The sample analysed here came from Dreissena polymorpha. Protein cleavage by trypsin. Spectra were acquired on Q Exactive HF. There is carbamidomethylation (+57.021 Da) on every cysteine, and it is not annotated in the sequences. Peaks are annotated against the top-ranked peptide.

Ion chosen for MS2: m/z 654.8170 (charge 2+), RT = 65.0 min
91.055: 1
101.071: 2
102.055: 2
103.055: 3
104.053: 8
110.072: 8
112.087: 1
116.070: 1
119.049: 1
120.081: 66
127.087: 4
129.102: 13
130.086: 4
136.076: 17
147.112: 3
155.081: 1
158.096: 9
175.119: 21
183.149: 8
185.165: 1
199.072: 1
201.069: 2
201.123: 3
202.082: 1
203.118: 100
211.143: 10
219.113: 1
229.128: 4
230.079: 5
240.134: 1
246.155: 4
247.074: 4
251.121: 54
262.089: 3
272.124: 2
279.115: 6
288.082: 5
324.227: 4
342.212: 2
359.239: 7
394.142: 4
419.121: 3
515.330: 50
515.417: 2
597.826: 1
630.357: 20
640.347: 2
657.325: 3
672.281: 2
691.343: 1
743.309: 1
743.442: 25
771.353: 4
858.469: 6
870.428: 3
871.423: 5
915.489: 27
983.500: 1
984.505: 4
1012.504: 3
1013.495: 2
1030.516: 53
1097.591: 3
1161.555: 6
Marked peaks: 175.119 -> y1 +R, 246.155 -> y2 +A, 359.239 -> y3 +I, 515.330 -> y5 +GV, 630.357 -> y6 +D, 743.442 -> y7 +I, 858.469 -> y8 +D, 915.489 -> y9 +G, 1030.516 -> y10 +D, 1161.555 -> y11 +M, 279.115 -> b2 +FM, 394.142 -> b3 +D, 229.128 -> y2-NH3, 342.212 -> y3-NH3, 1012.504 -> y10-H2O, 1013.495 -> y10-NH3, 251.121 -> a2, 247.074 -> int MD, 272.124 -> int DGV, 288.082 -> int DGD, 419.121 -> int MDGD, 104.053 -> imm M, 112.087 -> imm R-NH3, 120.081 -> imm F
What it could be:
1) FMDGDIDGVIAR	99%
Elemental formula: C56H89N15O19S
Intensity explained: 61%
Protein match: formyltetrahydrofolate dehydrogenase (DPMN_000340, A0A9D4RPE9)
Protein's organism: Dreissena polymorpha
Neutral mass: 1307.619 Da
Residues the ladder does not order: G8-V9